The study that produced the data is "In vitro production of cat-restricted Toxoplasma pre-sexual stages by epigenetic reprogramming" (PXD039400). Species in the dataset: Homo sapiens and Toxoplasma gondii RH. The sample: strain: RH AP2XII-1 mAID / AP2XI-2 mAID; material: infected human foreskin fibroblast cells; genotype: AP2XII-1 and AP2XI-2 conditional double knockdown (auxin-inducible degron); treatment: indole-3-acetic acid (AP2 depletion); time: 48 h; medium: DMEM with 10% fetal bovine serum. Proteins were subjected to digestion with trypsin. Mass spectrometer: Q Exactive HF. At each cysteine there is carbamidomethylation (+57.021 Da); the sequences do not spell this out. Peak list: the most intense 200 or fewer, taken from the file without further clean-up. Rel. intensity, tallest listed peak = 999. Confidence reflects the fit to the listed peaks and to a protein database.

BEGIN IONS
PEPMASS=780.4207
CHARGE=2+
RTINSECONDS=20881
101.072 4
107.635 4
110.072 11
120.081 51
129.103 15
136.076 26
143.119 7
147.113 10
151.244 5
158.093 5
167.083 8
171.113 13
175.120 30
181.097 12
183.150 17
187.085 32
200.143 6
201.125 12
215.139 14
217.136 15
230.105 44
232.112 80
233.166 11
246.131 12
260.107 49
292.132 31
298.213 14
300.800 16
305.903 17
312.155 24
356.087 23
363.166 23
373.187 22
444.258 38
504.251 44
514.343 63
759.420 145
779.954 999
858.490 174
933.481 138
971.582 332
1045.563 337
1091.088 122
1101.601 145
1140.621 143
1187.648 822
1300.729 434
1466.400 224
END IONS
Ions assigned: internal-VA-28 = 143.119, y_1-17 = 158.093, internal-VA = 171.113, y_1 = 175.120, internal-IS = 201.125, internal-LT = 215.139, a_2 = 232.112, b_2 = 260.107, b_3 = 373.187, y_4 = 444.258, y_7 = 759.420, y_8 = 858.490, y_9 = 971.582, y_11 = 1187.648, y_12 = 1300.729
Best match: CVISEIVAMLTPAR [99%]
Mods: only the fixed ones | Explained intensity: 45% | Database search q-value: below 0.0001 | Source protein: signal-recognition-particle GTPase (BN1205_097130, B6K8Z8) | Species: Toxoplasma gondii | Order not shown by the fragments: C1-V2, S4-E5, A8-L10, T11-A13